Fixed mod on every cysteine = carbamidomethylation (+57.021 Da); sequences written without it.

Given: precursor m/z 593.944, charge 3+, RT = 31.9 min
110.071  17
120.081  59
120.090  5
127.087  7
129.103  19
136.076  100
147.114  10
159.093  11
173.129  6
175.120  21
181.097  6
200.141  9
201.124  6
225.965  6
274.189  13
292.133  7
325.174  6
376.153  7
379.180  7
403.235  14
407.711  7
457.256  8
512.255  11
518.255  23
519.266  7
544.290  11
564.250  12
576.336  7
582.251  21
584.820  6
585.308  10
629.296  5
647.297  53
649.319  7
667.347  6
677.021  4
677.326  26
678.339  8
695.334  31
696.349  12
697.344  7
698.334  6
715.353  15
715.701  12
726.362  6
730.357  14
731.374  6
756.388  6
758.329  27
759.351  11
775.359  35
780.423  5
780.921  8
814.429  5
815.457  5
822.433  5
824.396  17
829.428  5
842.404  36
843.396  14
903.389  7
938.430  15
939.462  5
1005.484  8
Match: ETVHDIFYQEDEVR, probability 99%
Modifications: none | Calculated monoisotopic mass: 1778.8111 Da | Intensity explained: 63% | Backbone bonds with an ion: 9 of 13 | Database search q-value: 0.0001
Peak identities: 136.076 -> Imm-Y | 120.081 -> Imm-F | 647.297 -> y5 | 842.404 -> b7 | 775.359 -> y6 | 695.334 -> b6 | 758.329 -> y6-NH3 | 677.326 -> b6-H2O | 518.255 -> y4 | 175.120 -> y1 | 582.251 -> b5 | 824.396 -> b7-H2O | 110.071 -> Imm-H | 938.430 -> y7 | 403.235 -> y3 | 274.189 -> y2 | 564.250 -> b5-H2O | 1005.484 -> b8 | 379.180 -> y6-H2O++ | 201.124 -> internal TV | 173.129 -> internal TV-CO | 667.347 -> a6 | 629.296 -> y5-H2O

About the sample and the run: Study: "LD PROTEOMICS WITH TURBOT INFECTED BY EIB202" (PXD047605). This one is from Scophthalmus maximus. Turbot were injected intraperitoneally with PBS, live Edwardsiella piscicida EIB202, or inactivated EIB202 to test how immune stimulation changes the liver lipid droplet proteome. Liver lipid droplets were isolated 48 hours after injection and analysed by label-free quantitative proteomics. Conditions of this sample: material: liver lipid droplets; time: 48 hours post-injection; treatment: PBS injection (control). The protein sample was treated with trypsin for digestion. Fragment spectra were generated by HCD and measured on Q Exactive HF.